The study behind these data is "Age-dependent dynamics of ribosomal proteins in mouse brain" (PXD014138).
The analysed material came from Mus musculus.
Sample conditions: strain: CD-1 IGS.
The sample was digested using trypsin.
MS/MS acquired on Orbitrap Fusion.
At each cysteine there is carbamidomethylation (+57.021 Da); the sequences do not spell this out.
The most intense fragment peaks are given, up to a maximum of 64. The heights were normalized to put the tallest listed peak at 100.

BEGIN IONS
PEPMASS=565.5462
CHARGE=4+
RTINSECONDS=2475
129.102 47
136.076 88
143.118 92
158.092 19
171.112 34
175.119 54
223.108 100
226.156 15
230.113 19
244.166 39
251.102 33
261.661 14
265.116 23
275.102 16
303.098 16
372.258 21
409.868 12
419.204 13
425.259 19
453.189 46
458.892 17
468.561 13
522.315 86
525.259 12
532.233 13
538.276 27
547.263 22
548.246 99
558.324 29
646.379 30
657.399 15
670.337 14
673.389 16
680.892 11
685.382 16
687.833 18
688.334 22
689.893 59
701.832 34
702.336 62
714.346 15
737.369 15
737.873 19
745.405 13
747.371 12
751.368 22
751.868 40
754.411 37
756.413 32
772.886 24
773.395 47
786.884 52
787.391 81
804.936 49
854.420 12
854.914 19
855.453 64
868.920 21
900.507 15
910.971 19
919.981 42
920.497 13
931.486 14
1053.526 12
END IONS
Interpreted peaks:
| m/z | ion |
|---|---|
| 244.166 | y2 |
| 372.258 | y3 |
| 558.324 | y5 |
| 657.399 | y6 |
| 646.379 | y12++ |
| 689.893 | y13++ |
| 754.411 | y14++ |
| 804.936 | y15++ |
| 855.453 | y16++ |
| 919.981 | y17++ |
| 171.112 | b2 |
| 737.873 | b14++ |
| 129.102 | y1-H2O |
| 226.156 | y2-H2O |
| 680.892 | y13-H2O++ |
| 745.405 | y14-H2O++ |
| 910.971 | y17-H2O++ |
| 532.233 | b5-H2O |
| 143.118 | a2 |
| 136.076 | Imm-Y |
ID: GLSYETTESPRPVGQVADKPK (99%)
Cleavages seen: 12 of 20 | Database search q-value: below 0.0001 | Source protein: Reticulon-1 (Rtn1, Q8K0T0) | Protein's organism: Mus musculus | Measured neutral mass: 2258.156 Da | Order not shown by the fragments: G1-L2, S3-Y4, P10-G14, A17-D18, P20-K21